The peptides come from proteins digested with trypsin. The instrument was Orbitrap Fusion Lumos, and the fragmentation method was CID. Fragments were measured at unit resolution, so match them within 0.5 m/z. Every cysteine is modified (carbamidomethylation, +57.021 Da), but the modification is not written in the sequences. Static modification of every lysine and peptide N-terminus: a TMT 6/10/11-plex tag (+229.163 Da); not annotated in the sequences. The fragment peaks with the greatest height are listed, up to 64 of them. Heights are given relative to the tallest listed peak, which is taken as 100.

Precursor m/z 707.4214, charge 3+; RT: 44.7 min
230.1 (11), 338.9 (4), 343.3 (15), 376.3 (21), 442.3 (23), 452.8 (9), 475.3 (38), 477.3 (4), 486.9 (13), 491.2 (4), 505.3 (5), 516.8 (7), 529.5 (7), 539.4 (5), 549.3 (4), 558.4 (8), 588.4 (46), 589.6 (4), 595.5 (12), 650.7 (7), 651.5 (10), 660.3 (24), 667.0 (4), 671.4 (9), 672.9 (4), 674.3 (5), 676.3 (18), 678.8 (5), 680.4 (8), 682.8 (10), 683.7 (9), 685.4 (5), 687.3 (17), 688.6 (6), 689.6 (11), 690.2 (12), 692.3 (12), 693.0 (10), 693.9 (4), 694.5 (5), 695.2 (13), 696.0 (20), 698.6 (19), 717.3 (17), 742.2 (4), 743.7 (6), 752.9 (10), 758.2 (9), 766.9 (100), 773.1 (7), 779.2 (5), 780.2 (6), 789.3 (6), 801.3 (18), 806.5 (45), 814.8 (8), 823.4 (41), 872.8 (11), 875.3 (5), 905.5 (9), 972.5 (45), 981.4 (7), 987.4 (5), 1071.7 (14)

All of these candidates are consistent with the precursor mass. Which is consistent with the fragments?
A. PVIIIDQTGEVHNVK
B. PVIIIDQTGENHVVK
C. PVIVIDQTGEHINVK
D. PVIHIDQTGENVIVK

Answer D: PVIHIDQTGENVIVK.

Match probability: 99%
Peak annotations: {"b4^2": 338.9, "y1": 376.3, "b6^2": 452.8, "y2": 475.3, "b7^2": 516.8, "b3": 539.4, "y3": 588.4, "y3 M+1": 589.6, "b10-H2O^2": 651.5, "b10^2": 660.3, "b4": 676.3, "y4": 687.3, "b11^2": 717.3, "b12^2": 766.9, "b5": 789.3, "y5": 801.3, "b13^2": 823.4, "b14^2": 872.8, "y7": 987.4}